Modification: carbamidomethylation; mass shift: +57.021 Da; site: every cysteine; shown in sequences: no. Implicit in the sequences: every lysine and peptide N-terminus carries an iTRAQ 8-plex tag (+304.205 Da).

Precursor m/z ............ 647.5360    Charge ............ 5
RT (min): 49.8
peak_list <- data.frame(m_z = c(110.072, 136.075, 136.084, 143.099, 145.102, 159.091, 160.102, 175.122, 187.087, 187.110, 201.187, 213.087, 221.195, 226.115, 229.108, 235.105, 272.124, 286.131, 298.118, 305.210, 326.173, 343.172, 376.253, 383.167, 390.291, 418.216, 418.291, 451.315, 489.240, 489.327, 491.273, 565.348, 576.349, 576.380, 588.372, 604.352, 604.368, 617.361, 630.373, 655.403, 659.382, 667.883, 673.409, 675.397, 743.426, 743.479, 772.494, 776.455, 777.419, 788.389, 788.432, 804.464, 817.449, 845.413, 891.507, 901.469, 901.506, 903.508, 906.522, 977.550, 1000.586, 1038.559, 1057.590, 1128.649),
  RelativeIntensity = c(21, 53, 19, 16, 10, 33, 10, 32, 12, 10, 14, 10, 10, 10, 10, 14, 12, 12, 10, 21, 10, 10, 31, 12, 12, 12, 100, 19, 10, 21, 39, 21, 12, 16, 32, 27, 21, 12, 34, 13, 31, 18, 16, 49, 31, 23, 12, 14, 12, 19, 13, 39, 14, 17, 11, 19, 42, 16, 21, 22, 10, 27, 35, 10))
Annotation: y1 +R at 175.122, y7 at 906.522, y10^2 +IVD at 617.361, y11^2 +T at 667.883, y14^2 +NNA at 817.449, b2 +EG at 491.273, b3 +I at 604.368, b4 +A at 675.397, H immonium at 110.072, Y immonium at 136.075, W immonium at 159.091
Ranking:
* EGIAWQSVDYFNNATIVDLVERPHR [0.90]
Modifications: only the fixed ones | Elemental formula: C138[13C]7H221N40[15N]O43 | Calculated monoisotopic mass: 3232.6572 Da | Cleavages seen: 8 of 24 | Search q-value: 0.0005 | Species: Felis catus | Neutral mass: 3232.644 Da

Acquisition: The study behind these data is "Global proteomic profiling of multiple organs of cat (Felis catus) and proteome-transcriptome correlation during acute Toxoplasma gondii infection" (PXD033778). The sample was prepared from Felis catus. Recorded for this sample: time: 7 days post-infection. The proteins were cleaved with trypsin. The peptides were measured on TripleTOF 5600.